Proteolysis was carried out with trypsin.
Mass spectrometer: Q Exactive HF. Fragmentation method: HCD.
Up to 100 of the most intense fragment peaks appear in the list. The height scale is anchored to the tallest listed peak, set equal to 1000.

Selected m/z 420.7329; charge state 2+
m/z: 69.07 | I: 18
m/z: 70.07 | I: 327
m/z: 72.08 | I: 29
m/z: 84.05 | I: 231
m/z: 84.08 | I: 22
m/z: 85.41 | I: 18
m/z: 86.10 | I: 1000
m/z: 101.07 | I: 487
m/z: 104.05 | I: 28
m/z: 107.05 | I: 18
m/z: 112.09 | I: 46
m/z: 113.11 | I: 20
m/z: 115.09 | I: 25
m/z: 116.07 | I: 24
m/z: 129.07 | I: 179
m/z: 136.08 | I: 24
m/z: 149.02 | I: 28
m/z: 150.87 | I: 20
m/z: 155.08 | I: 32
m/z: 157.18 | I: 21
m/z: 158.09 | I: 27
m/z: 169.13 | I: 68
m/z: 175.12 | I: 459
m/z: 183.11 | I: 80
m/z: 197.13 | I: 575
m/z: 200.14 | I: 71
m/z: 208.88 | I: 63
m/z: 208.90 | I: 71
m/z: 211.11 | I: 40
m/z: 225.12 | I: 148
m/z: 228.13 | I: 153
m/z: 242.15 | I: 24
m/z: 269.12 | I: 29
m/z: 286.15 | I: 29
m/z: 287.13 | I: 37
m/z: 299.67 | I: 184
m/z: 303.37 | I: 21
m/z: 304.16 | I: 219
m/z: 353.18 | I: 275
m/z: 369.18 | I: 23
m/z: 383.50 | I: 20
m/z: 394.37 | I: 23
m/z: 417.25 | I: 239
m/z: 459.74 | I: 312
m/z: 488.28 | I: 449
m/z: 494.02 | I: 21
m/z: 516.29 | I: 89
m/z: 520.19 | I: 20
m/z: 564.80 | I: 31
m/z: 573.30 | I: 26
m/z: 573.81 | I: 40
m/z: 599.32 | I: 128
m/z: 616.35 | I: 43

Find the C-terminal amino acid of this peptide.
Residue: arginine (R).

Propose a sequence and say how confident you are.
[Gln->pyro-Glu]-QIQALER - 85% / [Gln->pyro-Glu]-QLQALER - 10%

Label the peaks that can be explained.
86.10: imm(L/I), 197.13: a2, 101.07: imm(Q), 175.12: y1, 488.28: y4, 353.18: b3, 417.25: y3, 84.05: a1, 304.16: y2, 299.67: y5-H2O++, 225.12: b2, 599.32: y5-NH3, 112.09: imm(R-NH3), 616.35: y5, 287.13: y2-NH3, 286.15: y2-H2O, 158.09: y1-NH3, 242.15: IQ internal

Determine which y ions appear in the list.
y1, y2, y3, y4 and y5.

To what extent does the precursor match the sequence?
The computed m/z is 420.7323; the error is therefore +1.3 ppm.

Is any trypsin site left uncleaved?
None.

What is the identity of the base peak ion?
m/z 86.10 is assigned as imm(L/I), that is, the immonium ion of leucine or isoleucine.